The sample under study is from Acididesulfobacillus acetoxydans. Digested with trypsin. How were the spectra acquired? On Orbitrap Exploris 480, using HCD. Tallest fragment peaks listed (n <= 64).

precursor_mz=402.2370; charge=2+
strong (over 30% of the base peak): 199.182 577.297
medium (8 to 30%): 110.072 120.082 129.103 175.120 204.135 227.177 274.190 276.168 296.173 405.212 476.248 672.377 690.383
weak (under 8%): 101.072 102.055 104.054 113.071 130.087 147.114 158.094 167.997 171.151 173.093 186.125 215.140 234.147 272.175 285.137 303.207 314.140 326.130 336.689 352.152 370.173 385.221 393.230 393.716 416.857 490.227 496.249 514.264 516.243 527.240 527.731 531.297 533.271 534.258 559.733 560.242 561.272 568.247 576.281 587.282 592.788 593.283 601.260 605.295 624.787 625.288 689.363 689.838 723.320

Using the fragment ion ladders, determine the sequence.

A precursor at m/z 402.2370 with charge 2+ means a neutral mass of 802.459 Da.

The y series goes from the C-terminus, and its starting value is water plus a proton (19.018):
y1 175.120: +156.102 = R
y2 276.168: +101.048 = T
y3 405.212: +129.044 = E
y4 476.248: +71.036 = A
y5 577.297: +101.049 = T
y6 690.383: +113.086 = L/I
What remains between the final y ion and the whole peptide (MH+)? 113.08 = L/I

The matched peptide is ILTAETR, calculated mass 802.455 Da. The masses do not tell L from I, so that choice is not read from the ladders.

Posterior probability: 99%
Interpreted peaks: y1+ +R = 175.120 | y2+ +T = 276.168 | y3+ +E = 405.212 | y4+ +A = 476.248 | y5+ +T = 577.297 | y6+ +L = 690.383 | b2+ +IL = 227.177 | y1-NH3+ = 158.094 | y6-H2O+ = 672.377 | y6-H2O++ = 336.689 | a2+ = 199.182 | p-H2O++ = 393.230 | int. TA = 173.093 | int. LT = 215.140 | immonium E = 102.055
Probable second peptide in the scan: GMHFQAEGNSK [z=3] - y1+ = 147.114 | y2+ = 234.147 | b3+ = 326.130 | y5+ = 534.258 | b5+ = 601.260 | y6+ = 605.295